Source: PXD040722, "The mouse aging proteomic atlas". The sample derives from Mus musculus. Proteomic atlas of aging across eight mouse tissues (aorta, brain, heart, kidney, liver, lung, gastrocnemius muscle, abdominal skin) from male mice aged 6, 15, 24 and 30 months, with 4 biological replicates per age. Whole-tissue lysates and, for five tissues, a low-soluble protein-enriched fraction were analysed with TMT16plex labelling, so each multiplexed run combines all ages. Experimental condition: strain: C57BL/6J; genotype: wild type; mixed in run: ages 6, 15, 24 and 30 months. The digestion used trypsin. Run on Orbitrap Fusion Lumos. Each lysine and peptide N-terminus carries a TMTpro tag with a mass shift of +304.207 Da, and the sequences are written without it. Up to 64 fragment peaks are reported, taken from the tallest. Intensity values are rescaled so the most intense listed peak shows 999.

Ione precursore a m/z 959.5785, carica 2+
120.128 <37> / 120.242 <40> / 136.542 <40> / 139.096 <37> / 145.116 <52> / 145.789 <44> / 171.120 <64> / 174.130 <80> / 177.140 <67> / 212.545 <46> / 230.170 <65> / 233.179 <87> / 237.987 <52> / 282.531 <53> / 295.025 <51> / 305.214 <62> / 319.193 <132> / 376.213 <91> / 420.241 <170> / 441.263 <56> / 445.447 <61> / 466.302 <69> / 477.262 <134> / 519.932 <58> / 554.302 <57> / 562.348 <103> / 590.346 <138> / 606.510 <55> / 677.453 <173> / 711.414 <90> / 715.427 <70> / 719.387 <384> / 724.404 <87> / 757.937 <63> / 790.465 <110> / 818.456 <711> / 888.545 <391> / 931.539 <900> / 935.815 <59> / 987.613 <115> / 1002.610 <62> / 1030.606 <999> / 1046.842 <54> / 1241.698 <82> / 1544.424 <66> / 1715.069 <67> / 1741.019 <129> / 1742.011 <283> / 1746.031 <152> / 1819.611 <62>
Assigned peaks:
677.453  y(3)
888.545  y(5)
987.613  y(6)
420.241  b(1)
477.262  b(2)
590.346  b(3)
719.387  b(4)
818.456  b(5)
931.539  b(6)
1030.606  b(7)
1241.698  b(9)
562.348  a(3)
790.465  a(5)
1002.610  a(7)
305.214  cleaved tag
Suggested sequence: DGLEVIVPNP[Oxidation]IK
Assignment confidence: moderate, 75%
Close rivals: other [very weak, 25%]
Observed mass: 1917.142 Da